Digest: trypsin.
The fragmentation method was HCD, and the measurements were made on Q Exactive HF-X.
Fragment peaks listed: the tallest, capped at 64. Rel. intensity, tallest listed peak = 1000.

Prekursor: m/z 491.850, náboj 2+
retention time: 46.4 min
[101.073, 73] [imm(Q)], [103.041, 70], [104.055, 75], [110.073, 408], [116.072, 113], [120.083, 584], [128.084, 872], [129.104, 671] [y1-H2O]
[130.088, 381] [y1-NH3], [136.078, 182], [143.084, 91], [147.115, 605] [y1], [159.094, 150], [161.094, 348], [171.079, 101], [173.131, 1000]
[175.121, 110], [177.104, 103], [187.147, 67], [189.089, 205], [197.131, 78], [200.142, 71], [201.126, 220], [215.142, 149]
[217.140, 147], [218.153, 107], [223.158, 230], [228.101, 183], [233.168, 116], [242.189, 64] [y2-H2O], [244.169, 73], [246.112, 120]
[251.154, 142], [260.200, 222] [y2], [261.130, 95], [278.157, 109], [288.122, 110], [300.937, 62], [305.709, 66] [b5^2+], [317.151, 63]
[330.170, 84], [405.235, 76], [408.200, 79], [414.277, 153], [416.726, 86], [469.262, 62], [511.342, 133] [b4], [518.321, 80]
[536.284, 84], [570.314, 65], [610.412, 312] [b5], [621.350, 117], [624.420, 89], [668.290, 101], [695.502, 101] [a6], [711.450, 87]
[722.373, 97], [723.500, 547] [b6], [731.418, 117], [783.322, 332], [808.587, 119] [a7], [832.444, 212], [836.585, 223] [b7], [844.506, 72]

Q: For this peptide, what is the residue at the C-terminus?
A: Residue: lysine (K).

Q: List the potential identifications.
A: RIQLVLIK
Estimated probability: 0.95
Other candidates: none in contention

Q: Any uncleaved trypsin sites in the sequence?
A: Cleavage was missed after R1, for a total of 1.

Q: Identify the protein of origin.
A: SRPBCC domain-containing protein (RAK27_02930, A0AAW9JZM3, Carnobacterium maltaromaticum), residues 128 to 135.

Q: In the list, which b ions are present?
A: b4, b5, b6 and b7.

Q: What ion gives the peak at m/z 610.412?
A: Ion: b5. m/z: 610.412. Corresponds to the first 5 residues (RIQLV), charge 1+.